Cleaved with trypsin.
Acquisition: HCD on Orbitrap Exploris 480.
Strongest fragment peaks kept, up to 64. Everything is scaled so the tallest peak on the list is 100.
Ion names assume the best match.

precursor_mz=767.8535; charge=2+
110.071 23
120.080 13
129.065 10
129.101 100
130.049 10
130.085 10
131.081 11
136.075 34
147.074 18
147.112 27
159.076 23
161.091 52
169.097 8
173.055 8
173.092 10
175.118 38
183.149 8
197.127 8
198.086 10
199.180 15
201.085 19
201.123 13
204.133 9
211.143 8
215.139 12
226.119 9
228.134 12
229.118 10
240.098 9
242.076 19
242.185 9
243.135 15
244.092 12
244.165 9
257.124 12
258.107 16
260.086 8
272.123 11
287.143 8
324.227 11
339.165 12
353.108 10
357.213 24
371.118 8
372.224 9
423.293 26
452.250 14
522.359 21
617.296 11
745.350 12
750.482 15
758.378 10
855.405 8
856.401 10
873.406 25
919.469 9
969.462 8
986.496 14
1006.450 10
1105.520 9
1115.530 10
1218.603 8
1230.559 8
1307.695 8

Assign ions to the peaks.
161.09 [y2]; 242.19 [b2]; 357.21 [b3]; 617.30 [b5]; 745.35 [b6]; 873.41 [b7]; 986.50 [b8]; 1115.53 [b9]; 1230.56 [b10]; 855.41 [b7-H2O]; 969.46 [b8-NH3]

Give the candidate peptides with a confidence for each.
LKDMEQQLEDGSAA - 0.99

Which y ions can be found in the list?
y2.